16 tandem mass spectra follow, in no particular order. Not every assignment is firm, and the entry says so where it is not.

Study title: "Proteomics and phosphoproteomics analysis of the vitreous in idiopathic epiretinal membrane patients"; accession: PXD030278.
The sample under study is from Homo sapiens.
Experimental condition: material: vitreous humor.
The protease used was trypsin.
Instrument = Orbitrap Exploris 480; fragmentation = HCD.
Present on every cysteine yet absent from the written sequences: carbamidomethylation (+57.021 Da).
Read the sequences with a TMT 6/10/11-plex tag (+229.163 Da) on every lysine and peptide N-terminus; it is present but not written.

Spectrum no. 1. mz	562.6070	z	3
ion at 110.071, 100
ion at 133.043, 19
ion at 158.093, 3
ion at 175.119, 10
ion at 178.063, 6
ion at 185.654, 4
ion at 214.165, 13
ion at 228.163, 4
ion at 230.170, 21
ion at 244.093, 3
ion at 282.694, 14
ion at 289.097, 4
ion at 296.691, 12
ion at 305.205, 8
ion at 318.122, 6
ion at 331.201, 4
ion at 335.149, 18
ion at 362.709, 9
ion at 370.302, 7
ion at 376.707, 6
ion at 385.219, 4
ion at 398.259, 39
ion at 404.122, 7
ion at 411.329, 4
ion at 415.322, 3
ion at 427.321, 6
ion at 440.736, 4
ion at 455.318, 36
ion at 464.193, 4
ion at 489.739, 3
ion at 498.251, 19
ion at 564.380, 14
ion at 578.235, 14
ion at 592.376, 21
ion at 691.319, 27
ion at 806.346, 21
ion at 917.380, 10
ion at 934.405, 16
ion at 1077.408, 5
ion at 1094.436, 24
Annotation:
230.17  intact tag
133.04  immonium C(cam)
335.15  y2
578.24  y4
175.12  y1
318.12  y2-NH3
464.19  y3
158.09  y1-NH3
Best match: KCM[Oxidation]DVNECR
ID confidence: 0.30
Alternatives: ECQHQFRHHR and a sodium ion in place of a proton (+21.982 Da), position not fixed by the fragments (0.10)
The fragments do not clearly separate these candidates.

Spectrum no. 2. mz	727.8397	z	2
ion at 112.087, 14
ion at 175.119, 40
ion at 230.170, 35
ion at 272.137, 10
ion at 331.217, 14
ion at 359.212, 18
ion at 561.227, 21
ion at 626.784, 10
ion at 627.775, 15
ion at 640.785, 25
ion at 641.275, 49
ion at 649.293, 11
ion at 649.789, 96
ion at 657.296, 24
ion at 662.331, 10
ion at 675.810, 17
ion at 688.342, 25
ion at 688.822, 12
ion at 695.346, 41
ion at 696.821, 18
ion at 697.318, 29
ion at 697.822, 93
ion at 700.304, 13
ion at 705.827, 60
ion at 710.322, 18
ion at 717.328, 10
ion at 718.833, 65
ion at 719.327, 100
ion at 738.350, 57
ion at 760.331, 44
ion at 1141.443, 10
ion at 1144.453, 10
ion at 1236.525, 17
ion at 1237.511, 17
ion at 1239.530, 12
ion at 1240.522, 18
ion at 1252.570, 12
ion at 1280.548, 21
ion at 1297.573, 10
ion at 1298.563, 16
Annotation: nothing assigned
Best match: none found

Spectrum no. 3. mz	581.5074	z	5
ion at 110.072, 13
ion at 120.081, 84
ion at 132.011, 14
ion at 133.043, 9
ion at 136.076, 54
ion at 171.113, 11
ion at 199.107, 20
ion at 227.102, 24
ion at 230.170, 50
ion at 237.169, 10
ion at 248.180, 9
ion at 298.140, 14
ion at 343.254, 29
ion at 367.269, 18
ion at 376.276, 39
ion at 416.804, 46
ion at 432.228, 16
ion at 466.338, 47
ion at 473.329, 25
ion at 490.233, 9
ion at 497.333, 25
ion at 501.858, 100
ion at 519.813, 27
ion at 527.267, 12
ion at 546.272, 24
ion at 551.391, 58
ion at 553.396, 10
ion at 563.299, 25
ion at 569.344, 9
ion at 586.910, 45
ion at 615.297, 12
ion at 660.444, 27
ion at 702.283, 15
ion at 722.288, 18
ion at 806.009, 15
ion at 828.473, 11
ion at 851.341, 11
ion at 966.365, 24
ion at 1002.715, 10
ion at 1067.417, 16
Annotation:
501.86  y5²⁺
120.08  immonium F
136.08  immonium Y
230.17  intact tag
466.34  y4²⁺
416.80  y3²⁺
376.28  y1
546.27  b3
227.10  int. PE
199.11  int. TP
367.27  y2²⁺
432.23  b2
298.14  int. PEA
171.11  int. AV
1002.72  y5
133.04  immonium C(cam)
Best match: SDNCEDTPEAGYFAIAVVKK via the M+2 peak
ID confidence: 0.55
Alternatives: SDN[Deamidated]CEDTPEAGYFAIAVVKK via the M+1 peak (0.25)
The 1 Da shift has two readings: isotope or deamidation.

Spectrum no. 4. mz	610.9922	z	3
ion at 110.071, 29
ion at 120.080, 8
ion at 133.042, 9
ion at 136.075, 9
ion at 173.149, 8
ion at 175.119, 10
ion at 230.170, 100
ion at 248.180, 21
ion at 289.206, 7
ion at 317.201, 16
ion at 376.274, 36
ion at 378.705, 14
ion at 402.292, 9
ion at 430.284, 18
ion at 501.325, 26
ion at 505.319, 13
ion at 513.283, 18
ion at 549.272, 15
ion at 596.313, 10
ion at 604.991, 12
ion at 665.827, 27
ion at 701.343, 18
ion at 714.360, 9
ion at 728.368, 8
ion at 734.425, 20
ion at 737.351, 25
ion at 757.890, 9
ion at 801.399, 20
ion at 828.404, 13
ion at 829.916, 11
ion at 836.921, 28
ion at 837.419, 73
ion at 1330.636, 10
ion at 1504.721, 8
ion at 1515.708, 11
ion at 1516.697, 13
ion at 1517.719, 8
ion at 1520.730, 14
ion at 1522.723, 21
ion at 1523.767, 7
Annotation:
230.17  intact tag
376.27  y1
665.83  y9²⁺
501.33  b3
734.43  y4
430.28  b2
701.34  y10²⁺
317.20  b1
505.32  y2
604.99  parent-H2O³⁺
1330.64  y9
757.89  y11²⁺
136.08  immonium Y
402.29  a2
289.21  a1
Best match: SLAPYAQDTQEK, carrying a sodium ion in place of a proton (+21.982 Da) at an undetermined site
ID confidence: 0.90

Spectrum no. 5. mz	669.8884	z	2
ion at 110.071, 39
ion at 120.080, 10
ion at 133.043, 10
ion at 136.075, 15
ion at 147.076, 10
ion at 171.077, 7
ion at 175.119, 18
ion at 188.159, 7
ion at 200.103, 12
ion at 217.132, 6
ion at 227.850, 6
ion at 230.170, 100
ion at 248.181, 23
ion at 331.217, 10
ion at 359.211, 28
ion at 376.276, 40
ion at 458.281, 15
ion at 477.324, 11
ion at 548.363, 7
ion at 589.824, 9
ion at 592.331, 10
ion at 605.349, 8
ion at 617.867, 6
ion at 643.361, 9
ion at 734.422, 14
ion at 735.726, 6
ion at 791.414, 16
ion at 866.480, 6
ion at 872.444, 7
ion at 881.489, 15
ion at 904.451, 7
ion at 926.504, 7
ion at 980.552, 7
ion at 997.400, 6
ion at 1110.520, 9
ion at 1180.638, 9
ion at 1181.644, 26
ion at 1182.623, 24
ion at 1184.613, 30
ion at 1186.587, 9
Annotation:
230.17  intact tag
376.28  y1
359.21  b1
791.41  b5
458.28  b2
881.49  y6
734.42  y5
477.32  y2
120.08  immonium F
331.22  a1
605.35  b3
980.55  y7
548.36  y3
Best match: Q[Deamidated]VFGEATK
ID confidence: 0.99
Precursor mass error: +1.9 ppm
Stretches of unproven order: G4-E5

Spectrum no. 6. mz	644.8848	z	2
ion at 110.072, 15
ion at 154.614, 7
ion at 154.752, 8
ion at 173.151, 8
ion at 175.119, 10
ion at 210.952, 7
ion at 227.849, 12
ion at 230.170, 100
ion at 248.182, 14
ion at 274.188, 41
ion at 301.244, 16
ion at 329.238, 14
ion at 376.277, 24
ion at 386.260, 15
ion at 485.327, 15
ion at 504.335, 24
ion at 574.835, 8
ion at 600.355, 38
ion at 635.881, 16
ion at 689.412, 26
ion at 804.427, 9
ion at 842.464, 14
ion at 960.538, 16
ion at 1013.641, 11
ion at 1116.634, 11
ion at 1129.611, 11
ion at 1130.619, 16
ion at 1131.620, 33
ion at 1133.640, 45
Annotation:
230.17  intact tag
600.36  b4
689.41  y5
376.28  y1
504.34  y3
301.24  a1
960.54  y8
635.88  parent-H2O²⁺
485.33  b3
386.26  b2
329.24  b1
842.46  b7
Best match: VGVDNAGAK
ID confidence: 0.99
Precursor mass error: -0.2 ppm
Stretches of unproven order: N5-A6

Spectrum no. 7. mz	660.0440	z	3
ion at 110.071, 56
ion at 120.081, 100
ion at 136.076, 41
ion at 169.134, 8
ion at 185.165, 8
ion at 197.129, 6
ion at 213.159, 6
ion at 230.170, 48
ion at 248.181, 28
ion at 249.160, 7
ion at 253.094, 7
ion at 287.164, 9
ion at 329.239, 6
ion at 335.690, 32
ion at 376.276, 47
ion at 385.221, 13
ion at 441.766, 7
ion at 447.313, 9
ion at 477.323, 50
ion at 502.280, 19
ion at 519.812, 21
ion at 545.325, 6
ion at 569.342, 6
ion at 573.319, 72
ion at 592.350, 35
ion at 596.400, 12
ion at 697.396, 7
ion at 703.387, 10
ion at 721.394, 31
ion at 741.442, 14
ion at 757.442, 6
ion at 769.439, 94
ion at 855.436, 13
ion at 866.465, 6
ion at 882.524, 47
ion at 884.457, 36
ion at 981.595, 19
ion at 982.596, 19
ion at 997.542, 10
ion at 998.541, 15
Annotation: nothing assigned
Best match: none found

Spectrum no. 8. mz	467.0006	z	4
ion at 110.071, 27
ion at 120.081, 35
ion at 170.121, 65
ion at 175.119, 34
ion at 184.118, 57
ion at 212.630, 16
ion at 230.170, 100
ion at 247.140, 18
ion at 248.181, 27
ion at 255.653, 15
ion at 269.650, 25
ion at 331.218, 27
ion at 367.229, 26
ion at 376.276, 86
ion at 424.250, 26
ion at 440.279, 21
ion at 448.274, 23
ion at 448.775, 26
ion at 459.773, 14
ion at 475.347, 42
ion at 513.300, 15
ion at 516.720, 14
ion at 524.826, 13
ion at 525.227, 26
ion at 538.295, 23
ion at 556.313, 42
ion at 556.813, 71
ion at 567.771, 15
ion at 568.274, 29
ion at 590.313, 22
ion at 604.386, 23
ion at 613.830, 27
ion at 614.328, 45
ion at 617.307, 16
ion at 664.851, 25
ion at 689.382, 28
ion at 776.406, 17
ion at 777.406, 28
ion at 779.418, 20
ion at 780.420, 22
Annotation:
230.17  intact tag
376.28  y1
184.12  b1²⁺
556.31  y8²⁺
475.35  y2
613.83  y9²⁺
110.07  immonium H
367.23  b1
525.23  b8²⁺
424.25  b2
269.65  b3²⁺
604.39  y3
538.30  b3
212.63  b2²⁺
516.72  b8-NH3²⁺
Best match: HGNTDSEGIVEVK plus a sodium ion in place of a proton (+21.982 Da), site not determined
ID confidence: 0.90

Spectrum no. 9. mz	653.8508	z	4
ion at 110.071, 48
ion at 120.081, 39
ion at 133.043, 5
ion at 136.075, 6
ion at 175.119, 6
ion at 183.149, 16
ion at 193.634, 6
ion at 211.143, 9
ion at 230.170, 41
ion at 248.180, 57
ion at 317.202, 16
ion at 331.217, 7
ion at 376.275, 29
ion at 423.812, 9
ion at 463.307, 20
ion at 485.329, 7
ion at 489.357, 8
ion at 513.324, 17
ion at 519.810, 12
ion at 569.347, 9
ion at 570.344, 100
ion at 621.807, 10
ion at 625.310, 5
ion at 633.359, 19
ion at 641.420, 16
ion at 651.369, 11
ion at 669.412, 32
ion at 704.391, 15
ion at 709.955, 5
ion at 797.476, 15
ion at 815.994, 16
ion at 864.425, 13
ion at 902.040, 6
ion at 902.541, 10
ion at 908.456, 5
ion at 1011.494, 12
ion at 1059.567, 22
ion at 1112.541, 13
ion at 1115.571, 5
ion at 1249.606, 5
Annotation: nothing assigned
Best match: unassigned

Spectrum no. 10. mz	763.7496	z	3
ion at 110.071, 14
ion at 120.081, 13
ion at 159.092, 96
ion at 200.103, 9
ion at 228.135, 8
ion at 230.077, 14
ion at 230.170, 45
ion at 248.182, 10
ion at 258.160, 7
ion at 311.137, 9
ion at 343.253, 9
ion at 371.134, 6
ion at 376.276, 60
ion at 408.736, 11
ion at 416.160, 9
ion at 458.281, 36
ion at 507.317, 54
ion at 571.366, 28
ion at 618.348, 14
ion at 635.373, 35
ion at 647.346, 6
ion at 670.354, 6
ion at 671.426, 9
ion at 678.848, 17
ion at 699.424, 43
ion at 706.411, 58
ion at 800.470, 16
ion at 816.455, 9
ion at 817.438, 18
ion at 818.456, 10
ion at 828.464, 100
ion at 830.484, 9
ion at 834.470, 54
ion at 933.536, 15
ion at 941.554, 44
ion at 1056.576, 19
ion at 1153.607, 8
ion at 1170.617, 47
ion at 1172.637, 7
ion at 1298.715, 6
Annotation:
828.46  b5
159.09  immonium W
376.28  y1
706.41  y4
834.47  y5
507.32  y2
1170.62  b8
230.17  intact tag
941.55  b6
699.42  b4
458.28  b2
635.37  y3
571.37  b3
1056.58  b7
817.44  y5-NH3
800.47  a5
933.54  y6
618.35  y3-NH3
230.08  int. N[Deamidated]N
343.25  b1
671.43  a4
416.16  int. N[Deamidated]NW
200.10  int. QA
228.14  int. VQ
Best match: LDLQEIN[Deamidated]NWVQAQMK
ID confidence: 0.95
Precursor mass error: +1.3 ppm
Stretches of unproven order: none

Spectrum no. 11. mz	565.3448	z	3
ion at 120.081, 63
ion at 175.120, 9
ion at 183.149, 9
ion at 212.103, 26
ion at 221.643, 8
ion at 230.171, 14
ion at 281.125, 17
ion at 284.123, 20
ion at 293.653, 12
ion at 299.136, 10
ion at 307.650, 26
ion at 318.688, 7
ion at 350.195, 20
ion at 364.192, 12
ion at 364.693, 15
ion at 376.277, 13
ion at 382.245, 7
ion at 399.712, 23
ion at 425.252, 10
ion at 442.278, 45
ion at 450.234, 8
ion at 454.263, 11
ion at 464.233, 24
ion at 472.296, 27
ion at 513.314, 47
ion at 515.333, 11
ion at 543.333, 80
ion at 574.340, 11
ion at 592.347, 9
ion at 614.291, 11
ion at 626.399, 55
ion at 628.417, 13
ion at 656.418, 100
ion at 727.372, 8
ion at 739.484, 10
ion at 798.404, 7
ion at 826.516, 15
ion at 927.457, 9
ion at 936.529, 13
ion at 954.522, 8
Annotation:
656.42  b4
543.33  b3
626.40  y6
513.31  y5
442.28  y4
472.30  b2
212.10  int. PN
281.13  int. PNS-H2O
826.52  y8
230.17  intact tag
936.53  b7-H2O
299.14  int. PNS
425.25  y4-NH3
739.48  y7
175.12  y1
221.64  y4²⁺
Best match: LEALPNSLLAPLGR via the M+1 peak
ID confidence: 0.99
Stretches of unproven order: L1-E2, P5-N6, P11-G13

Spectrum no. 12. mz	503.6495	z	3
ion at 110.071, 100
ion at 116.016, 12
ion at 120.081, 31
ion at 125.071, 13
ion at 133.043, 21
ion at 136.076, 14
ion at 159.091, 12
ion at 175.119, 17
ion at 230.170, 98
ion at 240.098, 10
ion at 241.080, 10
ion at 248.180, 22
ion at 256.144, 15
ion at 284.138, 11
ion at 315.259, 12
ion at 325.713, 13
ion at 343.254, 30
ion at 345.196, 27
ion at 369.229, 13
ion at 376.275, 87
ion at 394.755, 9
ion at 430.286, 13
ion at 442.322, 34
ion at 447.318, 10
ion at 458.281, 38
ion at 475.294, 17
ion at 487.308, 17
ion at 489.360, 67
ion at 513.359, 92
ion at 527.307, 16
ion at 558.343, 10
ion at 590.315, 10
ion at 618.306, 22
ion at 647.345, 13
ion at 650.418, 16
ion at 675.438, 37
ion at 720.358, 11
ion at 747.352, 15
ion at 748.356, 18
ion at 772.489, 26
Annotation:
110.07  immonium H
230.17  intact tag
513.36  b3
376.28  y1
489.36  y2
675.44  y3
442.32  b2
343.25  b1
772.49  y4
650.42  b4
256.14  int. PW-CO
369.23  b5²⁺
325.71  b4²⁺
159.09  immonium W
315.26  a1
284.14  int. PW
Best match: LVAHSPWLK
ID confidence: 0.99
Precursor mass error: -0.9 ppm
Stretches of unproven order: none

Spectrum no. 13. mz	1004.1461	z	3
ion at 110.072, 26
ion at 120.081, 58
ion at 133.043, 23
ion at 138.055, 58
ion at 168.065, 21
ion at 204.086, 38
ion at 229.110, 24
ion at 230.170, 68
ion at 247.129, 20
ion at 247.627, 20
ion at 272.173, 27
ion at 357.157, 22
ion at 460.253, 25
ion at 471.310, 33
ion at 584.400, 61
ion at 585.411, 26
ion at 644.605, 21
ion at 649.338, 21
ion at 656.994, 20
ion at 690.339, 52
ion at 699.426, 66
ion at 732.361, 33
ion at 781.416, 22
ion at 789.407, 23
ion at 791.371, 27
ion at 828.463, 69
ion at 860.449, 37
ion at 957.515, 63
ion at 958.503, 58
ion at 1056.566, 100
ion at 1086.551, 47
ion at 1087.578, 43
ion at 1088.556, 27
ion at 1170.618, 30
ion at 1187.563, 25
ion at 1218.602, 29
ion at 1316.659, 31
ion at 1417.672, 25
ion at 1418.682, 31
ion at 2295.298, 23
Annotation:
1056.57  y10
828.46  b5
230.17  intact tag
699.43  b4
957.52  b6
584.40  b3
120.08  immonium F
690.34  y6
1086.55  b7
860.45  y8
471.31  b2
1418.68  y13 M+1
272.17  y2
1417.67  y13
460.25  y4
789.41  y7
133.04  immonium C(cam)
357.16  int. CPV
Best match: QIIDEEETQFMSNCPVAVTESTPR
ID confidence: 0.98
Precursor mass error: -3.2 ppm
Stretches of unproven order: Q1-I2, T8-M11, S12-C14, P15-V16, T19-E20, S21-T22, P23-R24

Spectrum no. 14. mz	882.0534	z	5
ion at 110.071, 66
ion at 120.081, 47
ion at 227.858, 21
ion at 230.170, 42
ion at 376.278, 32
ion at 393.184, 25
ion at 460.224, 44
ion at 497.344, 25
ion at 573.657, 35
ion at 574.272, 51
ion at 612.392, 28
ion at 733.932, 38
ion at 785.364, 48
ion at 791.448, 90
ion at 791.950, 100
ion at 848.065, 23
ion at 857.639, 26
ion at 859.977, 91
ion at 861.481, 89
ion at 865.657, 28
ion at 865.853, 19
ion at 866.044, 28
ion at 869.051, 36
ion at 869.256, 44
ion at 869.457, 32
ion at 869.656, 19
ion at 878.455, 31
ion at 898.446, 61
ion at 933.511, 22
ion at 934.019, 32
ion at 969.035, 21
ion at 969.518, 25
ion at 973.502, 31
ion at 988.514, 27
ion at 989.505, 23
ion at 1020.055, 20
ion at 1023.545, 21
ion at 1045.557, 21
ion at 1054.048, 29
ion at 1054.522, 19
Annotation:
791.95  y9²⁺ M+1
859.98  y10²⁺
791.45  y9²⁺
110.07  immonium H
898.45  b6
574.27  b3
785.36  b5
120.08  immonium F
460.22  b2
230.17  intact tag
733.93  y8²⁺
573.66  y10³⁺
376.28  y1
934.02  y11²⁺ M+1
612.39  y6²⁺
988.51  b15²⁺
497.34  y4²⁺
933.51  y11²⁺
969.04  y12²⁺
Best match: DDNPNLP[Oxidation]RLVRPEVDVMCTAFHDNEETFLKK via the M+3 peak
ID confidence: 0.30
Alternatives: DDNPNLPRLVRP[Oxidation]EVDVMCTAFHDNEETFLKK via the M+3 peak (0.30); DDNPNLPRLVRPEVDVM[Oxidation]CTAFHDNEETFLKK via the M+3 peak (0.20); DDNPNLPRLVRPEVDVM[Oxidation]CTAFHDN[Deamidated]EETFLKK via the M+2 peak (0.05)

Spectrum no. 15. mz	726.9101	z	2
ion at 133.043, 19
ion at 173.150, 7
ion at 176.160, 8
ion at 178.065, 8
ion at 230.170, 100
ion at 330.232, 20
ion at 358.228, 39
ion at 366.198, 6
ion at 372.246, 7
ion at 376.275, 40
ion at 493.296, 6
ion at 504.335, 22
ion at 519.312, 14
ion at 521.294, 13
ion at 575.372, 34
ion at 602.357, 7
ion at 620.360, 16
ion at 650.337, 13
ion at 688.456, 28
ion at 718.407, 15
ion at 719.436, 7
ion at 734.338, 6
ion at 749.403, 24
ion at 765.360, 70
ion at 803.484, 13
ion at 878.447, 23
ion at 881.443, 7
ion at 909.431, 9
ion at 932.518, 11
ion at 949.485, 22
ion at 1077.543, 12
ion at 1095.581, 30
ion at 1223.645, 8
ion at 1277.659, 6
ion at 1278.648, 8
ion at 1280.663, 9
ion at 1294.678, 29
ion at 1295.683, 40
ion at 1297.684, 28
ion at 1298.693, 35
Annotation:
230.17  intact tag
765.36  b4
376.28  y1
358.23  b1
575.37  y3
1095.58  y7
688.46  y4
878.45  b5
504.34  y2
949.49  b6
330.23  a1
803.48  y5
521.29  b2
650.34  b3
1077.54  b7
932.52  y6
493.30  a2
Best match: QYEDIAQK
ID confidence: 0.99
Precursor mass error: +2.1 ppm
Stretches of unproven order: none

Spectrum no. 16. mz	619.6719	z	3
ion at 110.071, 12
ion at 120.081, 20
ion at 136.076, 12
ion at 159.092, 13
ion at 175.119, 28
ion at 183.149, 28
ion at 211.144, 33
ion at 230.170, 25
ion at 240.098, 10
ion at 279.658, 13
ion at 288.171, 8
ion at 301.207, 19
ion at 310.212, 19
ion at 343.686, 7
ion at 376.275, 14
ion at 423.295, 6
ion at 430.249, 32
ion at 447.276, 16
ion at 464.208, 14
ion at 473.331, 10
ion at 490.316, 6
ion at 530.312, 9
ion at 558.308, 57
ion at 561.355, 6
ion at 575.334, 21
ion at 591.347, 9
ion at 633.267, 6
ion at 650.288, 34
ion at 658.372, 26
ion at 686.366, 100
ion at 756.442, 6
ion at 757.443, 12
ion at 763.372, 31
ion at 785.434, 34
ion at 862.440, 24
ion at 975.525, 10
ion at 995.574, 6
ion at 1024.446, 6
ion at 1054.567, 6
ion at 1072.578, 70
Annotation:
686.37  b4
1072.58  y9
558.31  b3
785.43  b5
650.29  y5
211.14  int. PL
430.25  b2
763.37  y6
183.15  int. PL-CO
175.12  y1
658.37  a4
230.17  intact tag
862.44  y7
310.21  int. VPL
301.21  b1
464.21  y4
159.09  immonium W
757.44  a5
975.53  y8
530.31  a3
995.57  b7
423.30  int. PLVL
1054.57  y9-H2O
633.27  y5-NH3
Best match: AEQQVPLVLWSSDR
ID confidence: 0.99
Precursor mass error: -3.0 ppm
Stretches of unproven order: S11-D13